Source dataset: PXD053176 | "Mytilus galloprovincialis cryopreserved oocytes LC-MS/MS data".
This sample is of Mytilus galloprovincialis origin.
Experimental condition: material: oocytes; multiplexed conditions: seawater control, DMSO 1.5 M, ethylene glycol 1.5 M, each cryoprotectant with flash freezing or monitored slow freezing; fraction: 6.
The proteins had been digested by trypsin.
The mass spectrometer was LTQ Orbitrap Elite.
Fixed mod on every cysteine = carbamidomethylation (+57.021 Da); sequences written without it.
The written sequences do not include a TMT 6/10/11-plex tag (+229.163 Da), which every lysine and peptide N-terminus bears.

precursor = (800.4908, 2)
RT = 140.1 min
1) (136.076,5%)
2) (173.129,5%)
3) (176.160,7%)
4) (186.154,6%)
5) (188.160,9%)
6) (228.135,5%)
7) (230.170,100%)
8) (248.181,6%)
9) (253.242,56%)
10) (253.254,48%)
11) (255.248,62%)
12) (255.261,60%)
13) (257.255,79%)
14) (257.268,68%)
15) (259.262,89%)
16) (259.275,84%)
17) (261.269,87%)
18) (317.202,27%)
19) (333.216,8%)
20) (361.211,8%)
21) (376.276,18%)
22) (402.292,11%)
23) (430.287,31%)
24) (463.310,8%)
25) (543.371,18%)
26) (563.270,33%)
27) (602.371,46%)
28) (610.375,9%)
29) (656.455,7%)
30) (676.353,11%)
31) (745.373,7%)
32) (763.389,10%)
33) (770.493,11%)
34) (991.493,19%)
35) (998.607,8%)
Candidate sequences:
  SIILNLDPEK (99%)
PTMs: only the fixed ones; Theoretical neutral mass: 1598.9649 Da; Precursor error: +1.3 ppm; Explained intensity: 26%; Cleavages seen: 7 of 9; Source protein: Leucine-rich PPR motif-containing protein, mitochondrial (MGAL_10B060224, A0A8B6CJW3); Location: 340-349; Taxon: Mytilus galloprovincialis
Peak labels: 230.170 whole tag, 317.202 b1, 376.276 y1, 402.292 a2, 430.287 b2, 543.371 b3, 602.371 y3, 656.455 b4, 770.493 b5, 998.607 b7